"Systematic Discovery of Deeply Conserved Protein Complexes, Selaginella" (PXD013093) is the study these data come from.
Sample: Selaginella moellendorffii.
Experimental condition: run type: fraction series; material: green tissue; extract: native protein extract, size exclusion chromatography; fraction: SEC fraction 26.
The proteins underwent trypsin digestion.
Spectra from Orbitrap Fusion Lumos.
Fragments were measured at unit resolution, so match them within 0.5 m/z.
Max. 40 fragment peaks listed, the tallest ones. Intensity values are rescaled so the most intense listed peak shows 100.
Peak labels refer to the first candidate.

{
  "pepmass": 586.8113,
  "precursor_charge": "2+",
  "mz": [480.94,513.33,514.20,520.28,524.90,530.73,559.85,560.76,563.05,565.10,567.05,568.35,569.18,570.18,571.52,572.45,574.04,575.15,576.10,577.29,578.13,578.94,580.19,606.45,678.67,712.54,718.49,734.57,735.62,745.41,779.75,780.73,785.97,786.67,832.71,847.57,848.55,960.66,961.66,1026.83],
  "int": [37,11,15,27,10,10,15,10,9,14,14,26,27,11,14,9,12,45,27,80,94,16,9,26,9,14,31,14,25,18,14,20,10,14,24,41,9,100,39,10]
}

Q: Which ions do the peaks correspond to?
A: y8²⁺ 480.94; parent-H2O²⁺ 578.13; b6 712.54; y6 718.49; y7 847.57; y7+i 848.55; y8 960.66; y8+i 961.66; b9 1026.83

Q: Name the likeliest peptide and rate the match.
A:
1. LVLEQEQADK, probability 0.99

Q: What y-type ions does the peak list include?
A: y6, y7 and y8.